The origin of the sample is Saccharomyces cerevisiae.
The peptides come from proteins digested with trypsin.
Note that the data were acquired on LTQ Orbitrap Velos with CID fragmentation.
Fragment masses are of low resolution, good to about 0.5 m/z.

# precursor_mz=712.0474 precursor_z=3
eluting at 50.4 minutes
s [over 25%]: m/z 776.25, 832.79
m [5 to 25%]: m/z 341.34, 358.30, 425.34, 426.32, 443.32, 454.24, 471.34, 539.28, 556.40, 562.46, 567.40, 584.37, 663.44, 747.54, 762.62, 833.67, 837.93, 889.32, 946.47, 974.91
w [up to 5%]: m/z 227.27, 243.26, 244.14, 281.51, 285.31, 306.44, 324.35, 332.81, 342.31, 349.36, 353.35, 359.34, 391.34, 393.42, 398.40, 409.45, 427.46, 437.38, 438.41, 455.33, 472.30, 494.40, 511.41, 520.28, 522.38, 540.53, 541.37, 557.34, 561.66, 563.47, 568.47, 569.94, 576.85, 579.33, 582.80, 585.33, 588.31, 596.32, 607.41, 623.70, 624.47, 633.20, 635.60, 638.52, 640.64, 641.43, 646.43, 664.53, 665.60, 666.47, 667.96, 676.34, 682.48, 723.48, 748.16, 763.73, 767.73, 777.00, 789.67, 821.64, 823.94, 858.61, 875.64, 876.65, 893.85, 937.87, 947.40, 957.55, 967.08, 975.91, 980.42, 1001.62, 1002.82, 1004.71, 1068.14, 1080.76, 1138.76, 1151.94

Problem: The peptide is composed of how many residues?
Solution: Its length is 18 residues.

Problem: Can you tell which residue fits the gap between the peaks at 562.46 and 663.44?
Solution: Delta = 100.98; match: threonine (T) (residue mass 101.05).

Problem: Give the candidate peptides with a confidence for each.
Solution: {"WGNILGVNEFEIVTHHLR": "99%"}

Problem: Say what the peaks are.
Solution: 425.34 (y3), 562.46 (y4), 663.44 (y5), 762.62 (y6), 875.64 (y7), 438.41 (y7(2+)), 1004.71 (y8), 747.54 (y12(2+)), 776.25 (y13(2+)), 832.79 (y14(2+)), 889.32 (y15(2+)), 946.47 (y16(2+)), 974.91 (y17(2+)), 244.14 (b2), 358.30 (b3), 471.34 (b4), 584.37 (b5), 641.43 (b6), 454.24 (b4-NH3), 723.48 (b7-NH3), 443.32 (a4), 567.40 (b5-NH3 or y9-H2O(2+)), 359.34 (b3 13C), 455.33 (b4-NH3 13C), 472.30 (b4 13C), 585.33 (b5 13C), 664.53 (y5 13C), 763.73 (y6 13C), 876.65 (y7 13C)

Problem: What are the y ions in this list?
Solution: y3, y4, y5, y6, y7, y8, y12, y13, y14, y15, y16 and y17.